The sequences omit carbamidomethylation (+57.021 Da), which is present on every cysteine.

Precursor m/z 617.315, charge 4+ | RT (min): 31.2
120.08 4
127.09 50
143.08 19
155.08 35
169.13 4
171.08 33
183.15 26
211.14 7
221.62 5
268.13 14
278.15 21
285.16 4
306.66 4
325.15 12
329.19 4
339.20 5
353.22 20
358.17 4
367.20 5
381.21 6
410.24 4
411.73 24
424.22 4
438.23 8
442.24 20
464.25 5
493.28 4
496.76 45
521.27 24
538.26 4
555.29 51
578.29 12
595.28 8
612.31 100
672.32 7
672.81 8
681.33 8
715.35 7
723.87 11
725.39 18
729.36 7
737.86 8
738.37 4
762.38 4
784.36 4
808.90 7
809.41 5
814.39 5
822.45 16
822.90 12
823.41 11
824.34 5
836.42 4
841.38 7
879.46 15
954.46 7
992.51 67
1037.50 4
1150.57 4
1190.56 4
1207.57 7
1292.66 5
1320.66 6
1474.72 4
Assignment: GPP[Oxidation]GPVGPSGKDGANGIP[Oxidation]GPIGP[Oxidation]P[Oxidation]GPR 0.65; GP[Oxidation]PGPVGPSGKDGANGIP[Oxidation]GPIGP[Oxidation]P[Oxidation]GPR 0.05
Precursor neutral mass: 2465.231 Da
Ions assigned (best match):
a_2 127.09
int(P[Oxidation]G-CO) 143.08
b_2 155.08
int(P[Oxidation]G) 171.08
int(PI-CO) 183.15
int(PI) 211.14
y_4 2+ 221.62
b_3 268.13
y_5 2+ 278.15
int(NGI) 285.16
y_6 2+ 306.66
b_4 325.15
y_3 329.19
int(GKDG) 358.17
int(P[Oxidation]GPV) 367.20
int(IP[Oxidation]GP) 381.21
y_8 2+ 411.73
int(P[Oxidation]GPVG) 424.22
int(PVGPS) 438.23
y_4 442.24
int(PP[Oxidation]GPV) 464.25
a_6 493.28
y_10 2+ 496.76
b_6 521.27
y_5-NH3 538.26
y_5 555.29
b_7 578.29
y_6-NH3 595.28
y_6 612.31
b_16-H2O 2+ 672.32
b_16-NH3 2+ 672.81
b_16 2+ 681.33
y_7 725.39
b_17 2+ 737.86
b_9 762.38
b_19-NH3 2+ 814.39
y_8 822.45
b_19 2+ 822.90
y_9 879.46
y_10 992.51
b_17 1474.72

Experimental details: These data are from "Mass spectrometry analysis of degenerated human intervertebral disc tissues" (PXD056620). The sample analysed here came from Homo sapiens. Sample details: material: intervertebral disc; clinical group: degenerative disc disease. The peptides come from proteins digested with trypsin. The measurements used Q Exactive HF as the mass spectrometer and HCD for fragmentation.